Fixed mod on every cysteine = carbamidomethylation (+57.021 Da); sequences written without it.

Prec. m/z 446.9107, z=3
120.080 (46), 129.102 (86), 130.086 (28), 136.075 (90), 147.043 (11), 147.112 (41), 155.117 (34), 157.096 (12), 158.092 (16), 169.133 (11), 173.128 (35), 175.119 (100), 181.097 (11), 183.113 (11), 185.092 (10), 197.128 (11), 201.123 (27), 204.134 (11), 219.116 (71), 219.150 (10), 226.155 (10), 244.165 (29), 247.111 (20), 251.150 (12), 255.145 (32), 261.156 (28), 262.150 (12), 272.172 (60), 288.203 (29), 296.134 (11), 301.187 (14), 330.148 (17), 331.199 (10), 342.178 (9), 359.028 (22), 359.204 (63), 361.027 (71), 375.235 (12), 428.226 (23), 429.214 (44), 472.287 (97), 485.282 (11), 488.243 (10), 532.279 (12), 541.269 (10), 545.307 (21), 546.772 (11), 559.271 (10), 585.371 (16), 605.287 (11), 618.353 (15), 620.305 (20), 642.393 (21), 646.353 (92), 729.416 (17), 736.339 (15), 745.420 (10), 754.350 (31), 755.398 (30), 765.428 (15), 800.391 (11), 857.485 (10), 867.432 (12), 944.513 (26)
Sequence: VGTHSQSGLLSPR [confident, 99%]
Mods: none
Calculated monoisotopic mass: 1337.7052 Da
Share of listed intensity explained: 36%
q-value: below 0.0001
Protein: Palmitoyl thioesterase CPT1C (CPT1C, A0A6J2F443)
Position in protein: 344-356
Residues whose order the peaks leave open: V1-G2, T3-H4, Q6-S7
Assigned peaks:
129.102 a2
157.096 b2
158.092 y1-NH3
175.119 y1
255.145 y2-NH3
272.172 y2
296.134 int GTH
342.178 y3-NH3
359.204 y3
472.287 y4
585.371 y5
642.393 y6
736.339 b8-H2O
754.350 b8
857.485 y8
867.432 b9
944.513 y9

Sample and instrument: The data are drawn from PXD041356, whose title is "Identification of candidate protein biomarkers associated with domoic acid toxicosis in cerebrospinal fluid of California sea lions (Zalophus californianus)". In terms of species, the sample is from Zalophus californianus. Recorded for this sample: material: cerebrospinal fluid; setting: stranded animals in rehabilitation, collected post-mortem. The protease used was trypsin. Instrument used: Orbitrap Fusion Lumos.